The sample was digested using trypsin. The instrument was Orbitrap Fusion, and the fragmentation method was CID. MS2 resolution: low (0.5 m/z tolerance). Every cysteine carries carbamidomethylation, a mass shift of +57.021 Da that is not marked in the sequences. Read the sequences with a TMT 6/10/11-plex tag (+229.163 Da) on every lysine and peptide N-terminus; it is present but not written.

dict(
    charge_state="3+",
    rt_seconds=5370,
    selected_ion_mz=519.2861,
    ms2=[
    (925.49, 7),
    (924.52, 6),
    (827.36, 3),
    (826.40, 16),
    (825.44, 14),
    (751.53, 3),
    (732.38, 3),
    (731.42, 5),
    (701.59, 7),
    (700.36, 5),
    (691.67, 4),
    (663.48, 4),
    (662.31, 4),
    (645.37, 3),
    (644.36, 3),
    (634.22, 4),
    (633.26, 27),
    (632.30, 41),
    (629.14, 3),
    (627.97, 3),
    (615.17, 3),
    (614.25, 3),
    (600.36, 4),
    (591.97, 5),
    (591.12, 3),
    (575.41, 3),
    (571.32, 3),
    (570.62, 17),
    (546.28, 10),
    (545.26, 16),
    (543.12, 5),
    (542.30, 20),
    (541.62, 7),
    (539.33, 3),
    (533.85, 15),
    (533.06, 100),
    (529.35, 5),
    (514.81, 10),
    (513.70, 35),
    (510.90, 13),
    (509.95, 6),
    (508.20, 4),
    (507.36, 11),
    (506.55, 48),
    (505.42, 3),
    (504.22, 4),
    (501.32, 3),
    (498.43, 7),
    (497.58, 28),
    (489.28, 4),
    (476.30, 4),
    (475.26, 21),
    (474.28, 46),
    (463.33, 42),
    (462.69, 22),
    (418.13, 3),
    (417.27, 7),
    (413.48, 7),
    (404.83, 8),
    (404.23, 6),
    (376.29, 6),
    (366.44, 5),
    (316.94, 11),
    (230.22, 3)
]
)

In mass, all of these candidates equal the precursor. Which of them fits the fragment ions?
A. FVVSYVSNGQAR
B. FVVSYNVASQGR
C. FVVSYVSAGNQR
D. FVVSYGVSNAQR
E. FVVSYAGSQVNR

Which one? C, FVVSYVSAGNQR. The matched b and y ions number 10 for A, 6 for B, 12 for C, 6 for D and 6 for E.

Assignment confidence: 99%
Ion assignments:
- y_3, 417.27
- y_4, 474.28
- y_5, 545.26
- y_6, 632.30
- y_6^2, 316.94
- y_7, 731.42
- b_3, 575.41
- b_4, 662.31
- b_5, 825.44
- b_6, 924.52
- b_6^2, 462.69
- b_7^2, 506.55
- b_8^2, 542.30
- b_9^2, 570.62
- b_4-H2O, 644.36
- b_7-H2O^2, 497.58
- b_8-H2O^2, 533.06
- precursor-H2O^3, 513.70
- y_3+i, 418.13
- y_7+i, 732.38